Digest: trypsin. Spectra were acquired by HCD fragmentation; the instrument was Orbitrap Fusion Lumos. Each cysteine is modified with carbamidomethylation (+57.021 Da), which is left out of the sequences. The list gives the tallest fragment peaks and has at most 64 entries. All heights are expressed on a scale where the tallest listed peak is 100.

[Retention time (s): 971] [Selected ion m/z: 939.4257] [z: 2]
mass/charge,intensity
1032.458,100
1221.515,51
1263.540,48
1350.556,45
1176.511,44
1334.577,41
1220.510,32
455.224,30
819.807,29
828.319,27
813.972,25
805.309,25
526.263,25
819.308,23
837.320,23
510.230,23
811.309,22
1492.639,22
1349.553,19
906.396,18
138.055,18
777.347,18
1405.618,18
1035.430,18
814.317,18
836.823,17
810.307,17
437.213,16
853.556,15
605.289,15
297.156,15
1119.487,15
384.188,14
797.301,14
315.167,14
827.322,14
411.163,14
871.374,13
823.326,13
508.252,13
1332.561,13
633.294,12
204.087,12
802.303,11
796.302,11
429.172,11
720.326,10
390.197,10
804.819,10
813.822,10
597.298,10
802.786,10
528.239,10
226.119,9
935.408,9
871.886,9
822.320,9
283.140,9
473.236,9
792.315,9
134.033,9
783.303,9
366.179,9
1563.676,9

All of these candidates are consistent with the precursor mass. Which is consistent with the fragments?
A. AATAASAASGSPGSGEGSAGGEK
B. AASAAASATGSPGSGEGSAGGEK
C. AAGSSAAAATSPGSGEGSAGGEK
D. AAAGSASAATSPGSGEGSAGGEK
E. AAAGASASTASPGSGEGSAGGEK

A - AATAASAASGSPGSGEGSAGGEK.

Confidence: near certain, 99%
Fragment matches:
390.197 → y4+
605.289 → y7+ +GSA
935.408 → y11+
1032.458 → y12+ +P
1119.487 → y13+ +S
1176.511 → y14+ +G
1263.540 → y15+ +S
1334.577 → y16+ +A
1405.618 → y17+ +A
1492.639 → y18+ +S
1563.676 → y19+ +A
315.167 → b4+
473.236 → b6+ +AS
226.119 → b3-H2O+
297.156 → b4-H2O+
455.224 → b6-H2O+
526.263 → b7-H2O+
597.298 → b8-H2O+